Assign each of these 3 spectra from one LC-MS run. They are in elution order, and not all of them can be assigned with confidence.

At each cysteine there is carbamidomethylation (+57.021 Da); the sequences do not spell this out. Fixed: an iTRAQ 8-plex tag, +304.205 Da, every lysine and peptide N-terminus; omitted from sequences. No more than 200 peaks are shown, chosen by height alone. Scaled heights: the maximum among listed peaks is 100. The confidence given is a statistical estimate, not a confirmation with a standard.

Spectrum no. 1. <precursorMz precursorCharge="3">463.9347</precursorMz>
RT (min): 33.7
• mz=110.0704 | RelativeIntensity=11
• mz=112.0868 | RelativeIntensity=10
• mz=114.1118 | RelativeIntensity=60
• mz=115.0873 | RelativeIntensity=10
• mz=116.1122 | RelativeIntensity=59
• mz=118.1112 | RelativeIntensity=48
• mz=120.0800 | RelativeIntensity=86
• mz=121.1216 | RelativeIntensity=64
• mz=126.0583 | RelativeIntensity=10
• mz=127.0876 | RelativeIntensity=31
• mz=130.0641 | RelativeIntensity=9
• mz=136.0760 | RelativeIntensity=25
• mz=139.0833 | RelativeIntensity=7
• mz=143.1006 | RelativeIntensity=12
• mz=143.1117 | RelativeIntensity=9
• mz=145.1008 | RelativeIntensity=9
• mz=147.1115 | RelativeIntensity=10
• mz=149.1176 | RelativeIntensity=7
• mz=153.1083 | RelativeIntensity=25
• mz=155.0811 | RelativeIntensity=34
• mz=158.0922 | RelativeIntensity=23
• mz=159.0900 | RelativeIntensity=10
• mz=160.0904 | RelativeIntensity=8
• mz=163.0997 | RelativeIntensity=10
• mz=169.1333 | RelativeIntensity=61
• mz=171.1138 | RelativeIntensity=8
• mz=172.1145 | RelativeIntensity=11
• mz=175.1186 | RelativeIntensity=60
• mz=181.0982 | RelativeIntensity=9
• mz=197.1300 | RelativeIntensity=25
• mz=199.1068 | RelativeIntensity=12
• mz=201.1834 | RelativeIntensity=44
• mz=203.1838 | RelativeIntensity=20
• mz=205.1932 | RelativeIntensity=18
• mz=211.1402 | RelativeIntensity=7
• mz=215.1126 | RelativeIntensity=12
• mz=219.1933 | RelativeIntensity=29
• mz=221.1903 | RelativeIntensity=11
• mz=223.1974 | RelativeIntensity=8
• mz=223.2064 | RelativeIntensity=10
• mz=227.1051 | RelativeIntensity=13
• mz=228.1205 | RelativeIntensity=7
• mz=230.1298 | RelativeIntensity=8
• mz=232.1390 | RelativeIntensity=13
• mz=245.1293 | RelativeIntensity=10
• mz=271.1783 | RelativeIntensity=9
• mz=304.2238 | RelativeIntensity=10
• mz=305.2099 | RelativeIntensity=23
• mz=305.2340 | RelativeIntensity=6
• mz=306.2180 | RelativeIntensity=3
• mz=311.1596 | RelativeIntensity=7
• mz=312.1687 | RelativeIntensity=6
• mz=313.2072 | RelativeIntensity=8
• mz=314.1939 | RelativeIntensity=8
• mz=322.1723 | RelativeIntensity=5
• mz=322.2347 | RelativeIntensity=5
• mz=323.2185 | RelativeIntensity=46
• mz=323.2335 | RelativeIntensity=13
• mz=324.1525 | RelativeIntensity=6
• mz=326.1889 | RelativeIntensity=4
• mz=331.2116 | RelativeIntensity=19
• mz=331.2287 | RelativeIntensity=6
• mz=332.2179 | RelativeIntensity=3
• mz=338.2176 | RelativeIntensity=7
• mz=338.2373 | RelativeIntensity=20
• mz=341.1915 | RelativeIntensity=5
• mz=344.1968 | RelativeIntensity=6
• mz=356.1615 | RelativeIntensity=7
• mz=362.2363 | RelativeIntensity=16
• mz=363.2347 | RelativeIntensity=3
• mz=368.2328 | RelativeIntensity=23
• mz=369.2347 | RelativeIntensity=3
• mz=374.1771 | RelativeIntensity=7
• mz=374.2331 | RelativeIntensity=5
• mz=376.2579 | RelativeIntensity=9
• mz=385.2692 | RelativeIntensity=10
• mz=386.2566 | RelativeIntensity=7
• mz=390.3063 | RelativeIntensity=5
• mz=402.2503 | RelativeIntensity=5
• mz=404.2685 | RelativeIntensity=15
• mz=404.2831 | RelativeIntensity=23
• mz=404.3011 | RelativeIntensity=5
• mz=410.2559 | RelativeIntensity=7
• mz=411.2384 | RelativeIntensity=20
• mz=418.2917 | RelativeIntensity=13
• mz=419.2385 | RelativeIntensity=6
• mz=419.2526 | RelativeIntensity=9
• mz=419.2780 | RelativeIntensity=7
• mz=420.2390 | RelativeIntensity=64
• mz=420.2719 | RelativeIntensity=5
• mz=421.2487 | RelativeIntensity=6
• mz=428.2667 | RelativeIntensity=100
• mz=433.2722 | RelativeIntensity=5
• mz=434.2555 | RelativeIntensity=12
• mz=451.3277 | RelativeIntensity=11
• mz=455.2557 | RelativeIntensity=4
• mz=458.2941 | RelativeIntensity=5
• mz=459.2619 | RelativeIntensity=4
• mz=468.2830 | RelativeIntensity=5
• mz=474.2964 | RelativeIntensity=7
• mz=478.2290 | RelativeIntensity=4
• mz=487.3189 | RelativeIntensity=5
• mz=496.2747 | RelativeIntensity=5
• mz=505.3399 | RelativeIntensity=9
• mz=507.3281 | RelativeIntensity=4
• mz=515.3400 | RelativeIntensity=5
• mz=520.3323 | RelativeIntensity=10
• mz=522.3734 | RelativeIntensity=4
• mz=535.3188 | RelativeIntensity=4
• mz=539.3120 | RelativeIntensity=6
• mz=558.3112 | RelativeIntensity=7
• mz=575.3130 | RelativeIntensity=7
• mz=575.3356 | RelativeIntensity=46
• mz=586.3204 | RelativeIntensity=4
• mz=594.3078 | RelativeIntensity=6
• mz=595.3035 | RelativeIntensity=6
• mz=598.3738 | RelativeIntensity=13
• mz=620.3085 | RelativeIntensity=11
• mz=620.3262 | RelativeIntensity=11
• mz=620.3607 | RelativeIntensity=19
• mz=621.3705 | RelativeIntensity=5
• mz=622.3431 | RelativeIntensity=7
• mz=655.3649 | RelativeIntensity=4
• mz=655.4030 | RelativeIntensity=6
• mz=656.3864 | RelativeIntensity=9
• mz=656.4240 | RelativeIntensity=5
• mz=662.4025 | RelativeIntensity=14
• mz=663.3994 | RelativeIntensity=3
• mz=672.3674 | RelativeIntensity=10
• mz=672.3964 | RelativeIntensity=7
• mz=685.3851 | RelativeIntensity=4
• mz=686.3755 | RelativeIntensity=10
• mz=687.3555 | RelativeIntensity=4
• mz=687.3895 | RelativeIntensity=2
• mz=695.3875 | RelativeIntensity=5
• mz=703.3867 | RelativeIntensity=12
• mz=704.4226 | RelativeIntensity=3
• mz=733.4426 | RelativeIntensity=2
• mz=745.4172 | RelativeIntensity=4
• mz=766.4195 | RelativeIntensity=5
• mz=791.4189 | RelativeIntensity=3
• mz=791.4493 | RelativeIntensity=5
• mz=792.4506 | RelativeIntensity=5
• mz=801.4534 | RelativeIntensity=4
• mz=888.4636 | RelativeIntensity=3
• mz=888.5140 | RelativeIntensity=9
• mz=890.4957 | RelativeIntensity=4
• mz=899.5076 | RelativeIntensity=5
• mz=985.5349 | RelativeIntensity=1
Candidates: unknown

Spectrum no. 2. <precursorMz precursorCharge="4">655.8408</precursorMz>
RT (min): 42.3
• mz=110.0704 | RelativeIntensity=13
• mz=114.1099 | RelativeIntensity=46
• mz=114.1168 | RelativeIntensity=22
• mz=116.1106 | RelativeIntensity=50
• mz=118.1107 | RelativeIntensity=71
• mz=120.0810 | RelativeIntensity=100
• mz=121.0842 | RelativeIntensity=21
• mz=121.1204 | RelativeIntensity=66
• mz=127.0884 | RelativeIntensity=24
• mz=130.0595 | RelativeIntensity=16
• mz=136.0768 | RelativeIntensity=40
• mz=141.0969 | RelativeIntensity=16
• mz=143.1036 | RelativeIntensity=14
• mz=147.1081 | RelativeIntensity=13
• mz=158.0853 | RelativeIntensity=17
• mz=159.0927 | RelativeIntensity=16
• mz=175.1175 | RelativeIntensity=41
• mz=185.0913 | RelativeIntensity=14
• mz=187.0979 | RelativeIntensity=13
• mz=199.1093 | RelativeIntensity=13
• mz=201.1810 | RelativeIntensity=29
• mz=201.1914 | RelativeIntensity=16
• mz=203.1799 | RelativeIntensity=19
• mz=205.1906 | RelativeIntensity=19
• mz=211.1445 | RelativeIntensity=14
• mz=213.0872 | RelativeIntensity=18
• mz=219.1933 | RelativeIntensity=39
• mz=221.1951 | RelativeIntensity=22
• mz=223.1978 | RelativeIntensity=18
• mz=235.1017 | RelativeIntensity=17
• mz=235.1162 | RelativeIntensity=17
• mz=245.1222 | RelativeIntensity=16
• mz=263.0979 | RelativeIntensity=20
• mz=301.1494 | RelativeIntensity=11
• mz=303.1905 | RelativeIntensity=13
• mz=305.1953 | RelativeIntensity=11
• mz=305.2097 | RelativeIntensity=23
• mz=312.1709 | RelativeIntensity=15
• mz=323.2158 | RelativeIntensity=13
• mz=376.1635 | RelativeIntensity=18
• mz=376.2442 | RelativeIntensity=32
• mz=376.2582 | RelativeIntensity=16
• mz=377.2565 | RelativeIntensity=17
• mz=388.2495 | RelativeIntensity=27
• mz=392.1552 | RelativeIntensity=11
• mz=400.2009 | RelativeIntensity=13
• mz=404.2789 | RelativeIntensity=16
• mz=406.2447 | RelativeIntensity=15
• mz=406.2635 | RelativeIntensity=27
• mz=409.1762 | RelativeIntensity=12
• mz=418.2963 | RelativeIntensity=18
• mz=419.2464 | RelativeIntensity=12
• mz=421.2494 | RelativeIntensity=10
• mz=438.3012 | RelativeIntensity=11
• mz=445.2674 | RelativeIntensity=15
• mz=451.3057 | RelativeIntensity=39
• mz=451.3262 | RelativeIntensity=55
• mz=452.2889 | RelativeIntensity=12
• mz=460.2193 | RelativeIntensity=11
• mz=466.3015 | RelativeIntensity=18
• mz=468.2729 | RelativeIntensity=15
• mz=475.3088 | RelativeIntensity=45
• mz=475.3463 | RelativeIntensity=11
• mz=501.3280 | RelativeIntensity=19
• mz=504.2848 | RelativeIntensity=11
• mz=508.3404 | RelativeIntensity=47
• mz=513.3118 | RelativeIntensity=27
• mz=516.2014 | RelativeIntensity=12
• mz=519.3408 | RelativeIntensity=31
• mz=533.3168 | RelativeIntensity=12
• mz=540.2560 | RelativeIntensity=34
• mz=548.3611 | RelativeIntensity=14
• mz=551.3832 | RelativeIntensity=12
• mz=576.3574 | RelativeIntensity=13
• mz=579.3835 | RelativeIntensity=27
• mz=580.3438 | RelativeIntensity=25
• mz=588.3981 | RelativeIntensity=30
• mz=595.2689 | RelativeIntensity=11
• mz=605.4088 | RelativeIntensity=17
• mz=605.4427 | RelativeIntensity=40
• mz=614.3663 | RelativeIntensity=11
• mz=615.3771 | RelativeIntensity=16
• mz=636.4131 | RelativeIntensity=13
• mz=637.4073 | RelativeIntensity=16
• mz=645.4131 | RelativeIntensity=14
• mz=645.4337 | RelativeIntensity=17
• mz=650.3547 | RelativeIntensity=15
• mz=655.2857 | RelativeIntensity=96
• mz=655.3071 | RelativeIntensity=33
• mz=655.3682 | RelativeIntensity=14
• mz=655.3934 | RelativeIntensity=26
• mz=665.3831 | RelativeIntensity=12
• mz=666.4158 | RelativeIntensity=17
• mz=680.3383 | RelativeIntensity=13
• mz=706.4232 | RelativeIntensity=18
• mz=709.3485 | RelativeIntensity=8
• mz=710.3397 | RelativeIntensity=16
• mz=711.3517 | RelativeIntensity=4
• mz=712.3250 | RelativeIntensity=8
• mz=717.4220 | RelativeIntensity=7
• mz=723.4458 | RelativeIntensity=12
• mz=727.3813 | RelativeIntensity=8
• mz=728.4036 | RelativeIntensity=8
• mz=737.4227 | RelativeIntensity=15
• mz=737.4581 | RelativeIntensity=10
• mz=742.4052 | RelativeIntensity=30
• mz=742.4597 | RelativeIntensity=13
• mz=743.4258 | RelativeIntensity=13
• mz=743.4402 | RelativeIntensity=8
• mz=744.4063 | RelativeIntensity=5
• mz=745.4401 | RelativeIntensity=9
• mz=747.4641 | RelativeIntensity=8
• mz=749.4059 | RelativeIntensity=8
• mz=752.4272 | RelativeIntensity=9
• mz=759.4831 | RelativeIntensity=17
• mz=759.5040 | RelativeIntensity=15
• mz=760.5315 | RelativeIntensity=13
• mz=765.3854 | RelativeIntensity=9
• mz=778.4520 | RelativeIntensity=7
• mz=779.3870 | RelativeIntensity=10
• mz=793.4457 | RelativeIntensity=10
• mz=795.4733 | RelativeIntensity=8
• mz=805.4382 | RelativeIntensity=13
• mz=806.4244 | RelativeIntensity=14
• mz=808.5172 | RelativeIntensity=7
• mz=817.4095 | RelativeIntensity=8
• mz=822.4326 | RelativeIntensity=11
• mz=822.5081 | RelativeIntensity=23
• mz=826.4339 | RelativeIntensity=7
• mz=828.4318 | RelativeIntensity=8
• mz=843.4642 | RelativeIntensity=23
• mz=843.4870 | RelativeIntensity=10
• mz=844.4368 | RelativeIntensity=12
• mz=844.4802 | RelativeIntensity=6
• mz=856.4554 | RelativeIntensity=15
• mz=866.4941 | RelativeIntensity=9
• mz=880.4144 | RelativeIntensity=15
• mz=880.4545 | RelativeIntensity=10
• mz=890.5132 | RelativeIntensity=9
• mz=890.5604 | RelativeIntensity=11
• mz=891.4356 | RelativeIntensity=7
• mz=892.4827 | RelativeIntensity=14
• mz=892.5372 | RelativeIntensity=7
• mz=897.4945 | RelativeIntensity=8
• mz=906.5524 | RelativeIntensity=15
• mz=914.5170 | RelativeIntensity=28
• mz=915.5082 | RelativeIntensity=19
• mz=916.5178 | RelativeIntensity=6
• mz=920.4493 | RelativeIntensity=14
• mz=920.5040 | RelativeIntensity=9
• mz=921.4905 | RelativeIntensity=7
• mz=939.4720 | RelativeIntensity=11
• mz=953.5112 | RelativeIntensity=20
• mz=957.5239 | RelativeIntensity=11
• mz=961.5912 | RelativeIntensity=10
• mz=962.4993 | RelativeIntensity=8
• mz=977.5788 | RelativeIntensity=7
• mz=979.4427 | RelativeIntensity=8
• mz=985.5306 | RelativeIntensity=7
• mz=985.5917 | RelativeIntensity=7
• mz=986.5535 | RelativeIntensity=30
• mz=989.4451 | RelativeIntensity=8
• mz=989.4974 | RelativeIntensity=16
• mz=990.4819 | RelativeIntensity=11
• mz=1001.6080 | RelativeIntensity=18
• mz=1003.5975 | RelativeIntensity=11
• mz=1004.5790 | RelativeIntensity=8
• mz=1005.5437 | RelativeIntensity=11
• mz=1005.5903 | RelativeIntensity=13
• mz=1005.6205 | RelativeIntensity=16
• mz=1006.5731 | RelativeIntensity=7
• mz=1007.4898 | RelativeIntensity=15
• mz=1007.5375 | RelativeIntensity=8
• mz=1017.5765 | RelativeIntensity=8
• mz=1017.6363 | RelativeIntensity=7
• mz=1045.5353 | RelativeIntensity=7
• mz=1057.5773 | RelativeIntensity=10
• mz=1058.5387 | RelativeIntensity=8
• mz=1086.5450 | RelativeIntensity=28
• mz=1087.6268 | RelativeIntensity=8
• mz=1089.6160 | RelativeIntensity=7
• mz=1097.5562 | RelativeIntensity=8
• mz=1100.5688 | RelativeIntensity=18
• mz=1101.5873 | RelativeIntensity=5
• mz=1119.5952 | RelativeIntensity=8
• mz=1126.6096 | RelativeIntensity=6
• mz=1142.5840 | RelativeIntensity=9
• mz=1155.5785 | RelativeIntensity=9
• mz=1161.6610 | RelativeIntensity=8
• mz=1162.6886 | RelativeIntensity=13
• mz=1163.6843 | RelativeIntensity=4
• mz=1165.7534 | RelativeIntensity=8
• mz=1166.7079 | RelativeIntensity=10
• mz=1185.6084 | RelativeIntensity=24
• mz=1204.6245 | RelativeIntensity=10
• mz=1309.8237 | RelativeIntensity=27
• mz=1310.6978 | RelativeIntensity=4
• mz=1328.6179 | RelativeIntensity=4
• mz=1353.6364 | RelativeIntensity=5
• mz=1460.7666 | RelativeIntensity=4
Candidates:
1) FQFETEVPDAYNMVPPK 70%
2) something else 30%
Ion assignments:
reporter: 114.1099
reporter: 114.1168
reporter: 116.1106
reporter: 118.1107
reporter: 121.1204
imm Y: 136.0768
y3^2+: 323.2158
y1: 451.3262
b1: 452.2889
y2: 548.3611
b2: 580.3438
y3: 645.4337
b4: 856.4554
b6: 1086.5450
b7: 1185.6084
precursor^2+: 1310.6978

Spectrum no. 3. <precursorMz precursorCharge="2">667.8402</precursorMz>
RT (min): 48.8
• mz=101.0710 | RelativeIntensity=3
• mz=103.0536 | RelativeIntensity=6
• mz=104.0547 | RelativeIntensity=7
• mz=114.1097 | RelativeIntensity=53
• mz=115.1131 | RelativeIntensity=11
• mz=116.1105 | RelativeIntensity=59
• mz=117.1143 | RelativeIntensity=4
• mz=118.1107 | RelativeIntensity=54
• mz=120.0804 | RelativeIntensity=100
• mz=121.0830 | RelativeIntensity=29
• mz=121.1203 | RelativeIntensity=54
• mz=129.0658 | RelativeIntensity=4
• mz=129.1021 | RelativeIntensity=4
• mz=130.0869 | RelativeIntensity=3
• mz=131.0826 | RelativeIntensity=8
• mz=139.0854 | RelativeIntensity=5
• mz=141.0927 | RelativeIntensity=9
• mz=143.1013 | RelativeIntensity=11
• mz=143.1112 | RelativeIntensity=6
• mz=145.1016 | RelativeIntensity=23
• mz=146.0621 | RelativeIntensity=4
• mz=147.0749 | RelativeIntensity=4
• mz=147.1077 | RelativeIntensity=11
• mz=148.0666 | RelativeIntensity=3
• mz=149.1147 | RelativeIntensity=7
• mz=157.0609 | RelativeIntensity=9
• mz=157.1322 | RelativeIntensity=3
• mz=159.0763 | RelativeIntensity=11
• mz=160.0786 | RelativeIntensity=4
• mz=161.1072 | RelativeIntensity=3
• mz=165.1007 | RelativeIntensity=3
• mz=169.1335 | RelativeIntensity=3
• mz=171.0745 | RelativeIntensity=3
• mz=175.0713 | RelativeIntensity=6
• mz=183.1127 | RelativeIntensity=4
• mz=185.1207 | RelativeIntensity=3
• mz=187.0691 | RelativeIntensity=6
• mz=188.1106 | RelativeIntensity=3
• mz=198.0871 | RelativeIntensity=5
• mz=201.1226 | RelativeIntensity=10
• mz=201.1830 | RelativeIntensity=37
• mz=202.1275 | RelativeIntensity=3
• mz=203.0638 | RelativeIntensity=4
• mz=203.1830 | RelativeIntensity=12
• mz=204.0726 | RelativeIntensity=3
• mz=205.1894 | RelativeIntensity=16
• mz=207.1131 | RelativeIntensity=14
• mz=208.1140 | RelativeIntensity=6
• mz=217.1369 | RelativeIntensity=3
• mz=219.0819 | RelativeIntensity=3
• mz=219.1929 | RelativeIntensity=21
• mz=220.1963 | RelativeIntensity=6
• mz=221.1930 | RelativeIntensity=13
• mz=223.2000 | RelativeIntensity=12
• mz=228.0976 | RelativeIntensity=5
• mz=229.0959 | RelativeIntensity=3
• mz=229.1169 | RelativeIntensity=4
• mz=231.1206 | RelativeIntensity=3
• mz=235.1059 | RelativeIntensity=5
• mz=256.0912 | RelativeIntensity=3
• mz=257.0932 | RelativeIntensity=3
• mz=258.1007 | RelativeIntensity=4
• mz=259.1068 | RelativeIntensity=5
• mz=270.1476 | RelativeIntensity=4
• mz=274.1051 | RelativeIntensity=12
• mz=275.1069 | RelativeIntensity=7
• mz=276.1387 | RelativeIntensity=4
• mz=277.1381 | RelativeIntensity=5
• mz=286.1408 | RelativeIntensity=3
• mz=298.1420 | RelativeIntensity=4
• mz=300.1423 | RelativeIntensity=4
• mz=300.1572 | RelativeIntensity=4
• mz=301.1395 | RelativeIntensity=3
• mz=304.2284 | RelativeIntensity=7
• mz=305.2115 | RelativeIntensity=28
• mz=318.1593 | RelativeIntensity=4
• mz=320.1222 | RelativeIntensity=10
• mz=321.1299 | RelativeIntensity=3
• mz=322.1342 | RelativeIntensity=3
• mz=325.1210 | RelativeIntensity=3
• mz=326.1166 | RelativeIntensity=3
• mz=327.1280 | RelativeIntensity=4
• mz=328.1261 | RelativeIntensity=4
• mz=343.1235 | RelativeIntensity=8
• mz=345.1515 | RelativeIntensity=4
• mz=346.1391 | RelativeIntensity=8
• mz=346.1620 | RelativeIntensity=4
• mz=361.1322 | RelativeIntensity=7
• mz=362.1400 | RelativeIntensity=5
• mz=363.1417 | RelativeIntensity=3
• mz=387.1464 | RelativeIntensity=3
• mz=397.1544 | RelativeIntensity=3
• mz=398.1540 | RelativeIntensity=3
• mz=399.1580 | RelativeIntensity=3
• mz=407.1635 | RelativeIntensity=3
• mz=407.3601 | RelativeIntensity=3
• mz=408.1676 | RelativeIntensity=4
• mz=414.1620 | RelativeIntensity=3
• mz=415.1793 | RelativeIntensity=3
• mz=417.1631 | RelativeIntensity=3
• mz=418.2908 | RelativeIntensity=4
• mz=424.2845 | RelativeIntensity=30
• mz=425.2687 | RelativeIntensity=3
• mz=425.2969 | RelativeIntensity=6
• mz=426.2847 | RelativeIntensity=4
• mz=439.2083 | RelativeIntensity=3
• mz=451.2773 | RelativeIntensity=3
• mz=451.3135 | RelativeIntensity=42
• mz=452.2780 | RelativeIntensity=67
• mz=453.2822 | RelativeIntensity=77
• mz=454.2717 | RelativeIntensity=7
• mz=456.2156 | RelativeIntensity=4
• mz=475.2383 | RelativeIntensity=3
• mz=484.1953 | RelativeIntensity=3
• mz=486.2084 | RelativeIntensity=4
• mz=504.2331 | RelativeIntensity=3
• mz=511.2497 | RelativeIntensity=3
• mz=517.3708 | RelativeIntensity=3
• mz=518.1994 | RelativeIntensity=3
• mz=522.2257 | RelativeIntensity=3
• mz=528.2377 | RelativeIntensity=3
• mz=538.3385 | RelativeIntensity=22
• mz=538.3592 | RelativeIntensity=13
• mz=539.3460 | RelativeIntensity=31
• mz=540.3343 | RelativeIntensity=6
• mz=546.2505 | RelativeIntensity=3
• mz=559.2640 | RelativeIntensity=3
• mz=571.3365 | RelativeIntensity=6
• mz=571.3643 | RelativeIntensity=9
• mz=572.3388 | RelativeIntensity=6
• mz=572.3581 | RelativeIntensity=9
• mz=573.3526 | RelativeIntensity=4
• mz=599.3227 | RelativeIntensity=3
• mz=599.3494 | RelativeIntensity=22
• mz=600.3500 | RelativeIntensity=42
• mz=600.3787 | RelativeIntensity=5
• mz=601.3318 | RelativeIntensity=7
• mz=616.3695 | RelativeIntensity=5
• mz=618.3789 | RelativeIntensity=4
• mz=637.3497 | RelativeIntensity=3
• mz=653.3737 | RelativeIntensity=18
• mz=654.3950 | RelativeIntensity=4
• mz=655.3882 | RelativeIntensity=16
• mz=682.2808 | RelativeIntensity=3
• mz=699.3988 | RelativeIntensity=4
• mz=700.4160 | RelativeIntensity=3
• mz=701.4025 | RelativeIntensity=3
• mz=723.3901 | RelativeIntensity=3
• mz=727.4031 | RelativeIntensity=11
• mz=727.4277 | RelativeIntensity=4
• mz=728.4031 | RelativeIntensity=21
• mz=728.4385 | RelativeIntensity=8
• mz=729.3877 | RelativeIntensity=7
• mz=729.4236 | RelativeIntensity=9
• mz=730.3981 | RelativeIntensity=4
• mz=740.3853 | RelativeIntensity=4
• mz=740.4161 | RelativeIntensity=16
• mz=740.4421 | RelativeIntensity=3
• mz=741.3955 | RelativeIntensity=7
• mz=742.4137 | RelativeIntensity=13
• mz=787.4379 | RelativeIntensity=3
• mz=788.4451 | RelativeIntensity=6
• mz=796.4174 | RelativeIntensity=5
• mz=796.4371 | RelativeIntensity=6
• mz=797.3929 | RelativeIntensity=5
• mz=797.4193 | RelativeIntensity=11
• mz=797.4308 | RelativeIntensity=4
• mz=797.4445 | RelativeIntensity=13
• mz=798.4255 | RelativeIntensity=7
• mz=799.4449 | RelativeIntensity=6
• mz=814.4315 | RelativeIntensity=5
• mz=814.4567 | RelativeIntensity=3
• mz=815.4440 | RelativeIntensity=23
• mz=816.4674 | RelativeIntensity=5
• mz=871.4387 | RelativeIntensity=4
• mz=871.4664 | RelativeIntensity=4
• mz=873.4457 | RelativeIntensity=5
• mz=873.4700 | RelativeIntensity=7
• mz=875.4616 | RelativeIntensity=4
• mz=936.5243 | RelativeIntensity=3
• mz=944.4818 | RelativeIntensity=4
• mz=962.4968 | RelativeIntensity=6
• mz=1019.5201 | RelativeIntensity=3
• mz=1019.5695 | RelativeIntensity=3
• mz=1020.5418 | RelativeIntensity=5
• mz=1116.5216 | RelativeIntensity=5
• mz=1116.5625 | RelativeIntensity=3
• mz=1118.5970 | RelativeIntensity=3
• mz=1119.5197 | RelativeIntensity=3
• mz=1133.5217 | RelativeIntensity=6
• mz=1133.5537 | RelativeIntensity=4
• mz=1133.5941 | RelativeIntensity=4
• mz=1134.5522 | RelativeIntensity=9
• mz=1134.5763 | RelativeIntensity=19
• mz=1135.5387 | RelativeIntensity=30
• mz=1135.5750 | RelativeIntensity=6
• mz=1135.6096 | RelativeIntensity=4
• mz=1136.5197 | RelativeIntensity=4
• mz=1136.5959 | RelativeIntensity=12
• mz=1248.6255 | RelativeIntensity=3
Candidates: unidentified

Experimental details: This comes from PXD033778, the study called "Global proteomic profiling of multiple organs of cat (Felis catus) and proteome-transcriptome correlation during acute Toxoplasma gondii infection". Source organism: Felis catus. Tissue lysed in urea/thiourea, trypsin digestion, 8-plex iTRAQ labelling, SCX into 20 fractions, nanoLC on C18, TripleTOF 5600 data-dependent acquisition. Recorded for this sample: time: 7 days post-infection. The enzyme used for digestion was trypsin. Instrument = TripleTOF 5600.